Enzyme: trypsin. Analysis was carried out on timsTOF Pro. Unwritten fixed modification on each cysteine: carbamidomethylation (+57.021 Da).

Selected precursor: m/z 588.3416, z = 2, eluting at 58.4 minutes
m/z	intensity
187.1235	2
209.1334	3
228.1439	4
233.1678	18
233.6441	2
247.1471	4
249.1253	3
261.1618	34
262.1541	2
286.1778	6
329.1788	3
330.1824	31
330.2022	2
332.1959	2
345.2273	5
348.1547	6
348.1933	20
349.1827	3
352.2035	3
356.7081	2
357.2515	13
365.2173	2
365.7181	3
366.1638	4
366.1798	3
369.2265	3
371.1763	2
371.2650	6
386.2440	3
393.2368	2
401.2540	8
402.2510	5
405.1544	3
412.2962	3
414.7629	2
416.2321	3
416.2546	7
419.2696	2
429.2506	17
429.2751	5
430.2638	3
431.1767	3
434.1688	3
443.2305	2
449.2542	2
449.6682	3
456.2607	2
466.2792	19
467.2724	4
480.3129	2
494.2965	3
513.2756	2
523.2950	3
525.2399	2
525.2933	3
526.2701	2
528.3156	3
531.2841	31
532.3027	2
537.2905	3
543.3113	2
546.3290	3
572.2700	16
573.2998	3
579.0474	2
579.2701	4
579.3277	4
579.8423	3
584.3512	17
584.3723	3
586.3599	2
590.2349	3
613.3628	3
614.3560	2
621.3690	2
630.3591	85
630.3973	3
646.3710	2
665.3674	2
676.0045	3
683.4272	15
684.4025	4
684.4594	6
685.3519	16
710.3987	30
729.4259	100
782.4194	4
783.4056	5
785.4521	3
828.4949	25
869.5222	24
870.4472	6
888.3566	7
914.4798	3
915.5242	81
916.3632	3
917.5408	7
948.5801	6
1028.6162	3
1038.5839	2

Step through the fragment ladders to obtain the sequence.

Precursor neutral mass is 1174.669 Da (m/z 588.3416, charge state 2+).

y ladder (C-terminus first), start = water + proton (19.018):
y? 345.2273: +326.2095 = a gap that this step does not resolve
y? 416.2546: +71.0273 = A
y? 531.2841: +115.0295 = a gap consistent with D
y? 630.3591: +99.0750 = V
y? 729.4259: +99.0668 = V
y? 828.4949: +99.0690 = V
y? 915.5242: +87.0293 = S
y? 1028.6162: +113.0920 = L/I
From: last y ion; to: whole peptide (MH+); difference: 147.06 = F

b series read N-terminus first; origin at a proton (1.007):
b2 261.1618: +260.1545 = a gap consistent with F + L/I
b3 348.1933: +87.0315 = S
b5 546.3290: +198.1357 = a gap consistent with V + V

From these steps alone: FLSVVV[115.0295 Da]A[326.2095 Da]. L is written for L/I.

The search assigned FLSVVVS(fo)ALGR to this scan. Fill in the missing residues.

115.0295 = S(fo) (calculated 115.027)
326.2095 = LGR (calculated 326.207)
The peptide's calculated mass is 1174.671 Da.

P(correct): 90%
Fragment assignments: a2 (233.1678); b2 (261.1618); int SVV (286.1778); b3-H2O (330.1824); y3 (345.2273); b3 (348.1933); y7-NH3++ (356.7081); y7++ (365.2173); y4 (416.2546); b4-H2O (429.2506); y9-H2O++ (449.2542); y5-H2O (513.2756); b5-H2O (528.3156); y5 (531.2841); b5 (546.3290); p-H2O++ (579.3277); y6 (630.3591); y7 (729.4259); y8 (828.4949); y9 (915.5242); y10 (1028.6162)